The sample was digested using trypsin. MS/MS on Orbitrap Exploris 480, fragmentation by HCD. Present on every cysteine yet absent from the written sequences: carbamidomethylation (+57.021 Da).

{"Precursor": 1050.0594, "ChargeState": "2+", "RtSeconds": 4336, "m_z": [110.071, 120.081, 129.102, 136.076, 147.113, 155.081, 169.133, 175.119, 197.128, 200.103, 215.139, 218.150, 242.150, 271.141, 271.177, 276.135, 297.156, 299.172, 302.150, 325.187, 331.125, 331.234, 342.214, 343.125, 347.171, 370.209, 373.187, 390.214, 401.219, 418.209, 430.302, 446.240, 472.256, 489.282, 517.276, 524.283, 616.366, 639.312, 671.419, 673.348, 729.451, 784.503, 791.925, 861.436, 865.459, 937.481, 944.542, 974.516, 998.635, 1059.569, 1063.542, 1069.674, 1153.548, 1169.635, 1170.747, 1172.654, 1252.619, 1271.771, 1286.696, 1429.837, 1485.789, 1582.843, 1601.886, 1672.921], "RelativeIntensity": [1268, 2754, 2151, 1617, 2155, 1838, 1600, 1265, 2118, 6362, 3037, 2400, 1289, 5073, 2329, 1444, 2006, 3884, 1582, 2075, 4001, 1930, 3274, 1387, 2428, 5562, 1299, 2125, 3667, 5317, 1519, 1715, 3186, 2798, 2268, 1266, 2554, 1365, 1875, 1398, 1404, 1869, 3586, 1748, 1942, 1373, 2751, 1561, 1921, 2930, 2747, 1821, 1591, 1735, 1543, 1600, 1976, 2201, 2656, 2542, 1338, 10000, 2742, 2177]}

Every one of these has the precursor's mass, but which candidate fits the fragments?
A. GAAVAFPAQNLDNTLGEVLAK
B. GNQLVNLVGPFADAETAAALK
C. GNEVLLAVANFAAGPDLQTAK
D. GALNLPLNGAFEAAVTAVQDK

Result: A, GAAVAFPAQNLDNTLGEVLAK. b and y ion matches: 18 for A, 2 for B, 2 for C and 2 for D.

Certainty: very strong
Peak identities: 147.113 [y1], 218.150 [y2], 331.234 [y3], 430.302 [y4], 616.366 [y6], 729.451 [y7], 944.542 [y9], 1059.569 [y10], 1172.654 [y11], 1286.696 [y12], 1485.789 [y14], 1582.843 [y15], 791.925 [y15++], 865.459 [y16++], 200.103 [b3], 299.172 [b4], 370.209 [b5], 517.276 [b6], 129.102 [y1-H2O], 271.177 [a4], 342.214 [a5], 489.282 [a6], 242.150 [internal-AAV], 297.156 [internal-PAQ], 331.125 [internal-DNT], 524.283 [internal-PAQNL], 639.312 [internal-PAQNLD], 120.081 [imm F]